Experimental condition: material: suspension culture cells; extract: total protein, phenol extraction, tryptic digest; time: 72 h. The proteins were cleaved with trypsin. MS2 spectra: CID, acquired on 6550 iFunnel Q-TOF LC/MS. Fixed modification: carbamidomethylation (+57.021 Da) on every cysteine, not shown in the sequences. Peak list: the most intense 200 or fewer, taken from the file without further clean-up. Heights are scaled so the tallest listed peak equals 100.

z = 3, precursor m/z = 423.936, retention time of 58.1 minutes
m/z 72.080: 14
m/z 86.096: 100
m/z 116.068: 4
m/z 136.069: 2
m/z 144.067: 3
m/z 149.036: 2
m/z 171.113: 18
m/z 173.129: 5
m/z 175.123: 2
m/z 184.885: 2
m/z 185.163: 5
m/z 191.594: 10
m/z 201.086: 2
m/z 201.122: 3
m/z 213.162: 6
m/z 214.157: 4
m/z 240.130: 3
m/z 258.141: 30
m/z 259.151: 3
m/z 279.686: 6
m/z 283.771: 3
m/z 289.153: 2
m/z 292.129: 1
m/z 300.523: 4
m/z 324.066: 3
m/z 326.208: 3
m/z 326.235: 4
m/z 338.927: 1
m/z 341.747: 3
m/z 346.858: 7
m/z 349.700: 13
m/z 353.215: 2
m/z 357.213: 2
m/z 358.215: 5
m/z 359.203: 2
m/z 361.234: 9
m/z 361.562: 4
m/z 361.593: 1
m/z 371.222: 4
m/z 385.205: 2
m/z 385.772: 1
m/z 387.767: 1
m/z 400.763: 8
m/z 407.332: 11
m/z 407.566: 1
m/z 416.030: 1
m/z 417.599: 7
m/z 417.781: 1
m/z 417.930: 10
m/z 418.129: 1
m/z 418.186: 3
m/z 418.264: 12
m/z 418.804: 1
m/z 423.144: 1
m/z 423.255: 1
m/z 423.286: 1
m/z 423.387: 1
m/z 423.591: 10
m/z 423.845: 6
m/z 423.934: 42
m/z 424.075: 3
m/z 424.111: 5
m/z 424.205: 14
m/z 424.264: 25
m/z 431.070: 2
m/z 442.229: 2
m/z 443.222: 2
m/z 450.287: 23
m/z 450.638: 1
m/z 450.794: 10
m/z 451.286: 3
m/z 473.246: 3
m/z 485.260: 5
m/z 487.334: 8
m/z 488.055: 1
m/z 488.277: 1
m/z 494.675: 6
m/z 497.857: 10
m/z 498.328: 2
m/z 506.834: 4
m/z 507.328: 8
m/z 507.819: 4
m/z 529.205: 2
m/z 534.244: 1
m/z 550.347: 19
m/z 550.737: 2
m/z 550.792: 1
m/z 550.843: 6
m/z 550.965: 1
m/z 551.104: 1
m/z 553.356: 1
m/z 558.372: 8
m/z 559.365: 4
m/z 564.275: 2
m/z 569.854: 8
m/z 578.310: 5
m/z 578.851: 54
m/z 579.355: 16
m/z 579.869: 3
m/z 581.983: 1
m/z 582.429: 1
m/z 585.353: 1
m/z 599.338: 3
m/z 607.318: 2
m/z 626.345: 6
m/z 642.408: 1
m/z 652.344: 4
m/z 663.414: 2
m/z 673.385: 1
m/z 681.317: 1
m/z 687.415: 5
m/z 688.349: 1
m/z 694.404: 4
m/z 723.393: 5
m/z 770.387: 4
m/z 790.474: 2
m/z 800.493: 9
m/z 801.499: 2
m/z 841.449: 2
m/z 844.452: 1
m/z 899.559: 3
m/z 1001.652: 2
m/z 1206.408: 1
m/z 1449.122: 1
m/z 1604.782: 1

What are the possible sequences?
1) LGSIVIEAALKR	0.99

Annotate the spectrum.
72.080 Imm-V; 86.096 Imm-L/I; 171.113 b_2; 173.129 int. SI-CO; 185.163 int. IV-CO; 201.086 int. EA; 201.122 int. SI; 213.162 int. IV; 240.130 b_3-H2O; 258.141 b_3; 279.686 y_5(2+); 353.215 b_4-H2O; 357.213 int. GSIV; 371.222 b_4; 385.205 int. IEAA; 417.930 precursor-H2O(3+); 418.264 precursor-NH3(3+); 423.934 precursor(3+); 450.287 y_8(2+); 487.334 y_4; 506.834 y_9(2+); 550.347 y_10(2+); 558.372 y_5; 569.854 y_11-H2O(2+); 578.851 y_11(2+); 579.355 y_11(2+)+i; 687.415 y_6; 694.404 b_7-H2O; 800.493 y_7; 801.499 y_7+i; 899.559 y_8

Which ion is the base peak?
m/z 86.096 corresponds to Imm-L/I, i.e. the immonium ion of leucine or isoleucine.